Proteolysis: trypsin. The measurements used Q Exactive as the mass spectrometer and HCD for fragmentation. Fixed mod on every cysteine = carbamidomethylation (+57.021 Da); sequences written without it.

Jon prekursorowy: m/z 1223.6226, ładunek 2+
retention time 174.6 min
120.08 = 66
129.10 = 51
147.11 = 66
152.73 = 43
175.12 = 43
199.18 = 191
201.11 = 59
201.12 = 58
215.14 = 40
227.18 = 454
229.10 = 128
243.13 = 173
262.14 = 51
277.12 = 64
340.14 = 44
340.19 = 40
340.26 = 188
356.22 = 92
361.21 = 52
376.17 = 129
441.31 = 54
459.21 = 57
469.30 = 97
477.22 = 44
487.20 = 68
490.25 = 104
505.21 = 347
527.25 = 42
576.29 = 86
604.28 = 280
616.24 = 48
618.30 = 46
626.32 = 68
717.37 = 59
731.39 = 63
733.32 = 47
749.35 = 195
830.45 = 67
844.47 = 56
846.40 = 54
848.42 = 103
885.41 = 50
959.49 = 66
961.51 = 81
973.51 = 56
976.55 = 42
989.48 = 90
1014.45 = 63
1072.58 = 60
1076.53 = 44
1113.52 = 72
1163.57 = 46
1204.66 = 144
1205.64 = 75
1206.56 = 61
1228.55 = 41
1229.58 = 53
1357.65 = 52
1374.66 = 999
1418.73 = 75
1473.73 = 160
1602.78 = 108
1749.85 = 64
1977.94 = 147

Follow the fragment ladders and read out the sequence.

The precursor sits at m/z 1223.6226 with charge 2+, so the neutral mass is 2445.231 Da.

y series (read from the C-terminus; start 19.018, water plus a proton):
y1 147.11: +128.09 = K
y2 262.14: +115.03 = D
y3 361.21: +99.07 = V
y4 490.25: +129.04 = E
y6 749.35: +259.10 = a gap consistent with C(+57.02) + V, or M + Q
y7 848.42: +99.07 = V
y8 961.51: +113.09 = L/I
y9 1076.53: +115.02 = D
y10 1163.57: +87.04 = S
y12 1374.66: +211.09 = a gap consistent with N + P
y13 1473.73: +99.07 = V
y14 1602.78: +129.05 = E
y15 1749.85: +147.07 = F
y17 1977.94: +228.09 = a gap consistent with M + P, or N + N
The last y ion falls 468.30 short of MH+, which corresponds to a stretch that the mass alone does not identify

b series, N-terminal end first, starting from the mass of a proton (1.007):
b2 227.18: +226.17 = possibly L/I + L/I
b3 340.26: +113.08 = L/I
b4 469.30: +129.04 = E
b 844.47: +375.17 = a stretch that the mass alone does not identify
b 973.51: +129.04 = E
b 1072.58: +99.07 = V

Result: [226.17 Da]LE[228.09 Da]FEV[211.09 Da]SDLV[259.10 Da]EVDK, incomplete where a mass is shown. L is written for L/I.

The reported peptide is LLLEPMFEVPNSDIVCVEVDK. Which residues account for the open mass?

LL weighs 226.168, for the gap of 226.17.
PM weighs 228.093, for the gap of 228.09.
PN weighs 211.096, for the gap of 211.09.
C[Carbamidomethyl]V weighs 259.099, for the gap of 259.10.
Calculated mass 2445.217 Da; observed 2445.231 Da.

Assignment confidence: good
Fragment assignments:
y1 147.11
y2 262.14
y3 361.21
y4 490.25
y6 749.35
y7 848.42
y8 961.51
y9 1076.53
y10 1163.57
y12 1374.66
y13 1473.73
y14 1602.78
y15 1749.85
y17 1977.94
y17(2+) 989.48
b2 227.18
b3 340.26
b4 469.30
b7 844.47
b8 973.51
b9 1072.58
y1-H2O 129.10
y12-NH3 1357.65
a2 199.18
a4 441.31
PM-CO internal 201.11
LE-CO internal 215.14
PM internal 229.10
LE internal 243.13
FE internal 277.12
LEP internal 340.19
LLE internal 356.22
PMF internal 376.17
EPMF internal 505.21
PNSDI internal 527.25
PMFEV internal 604.28
PNSDIV internal 626.32
Imm-F 120.08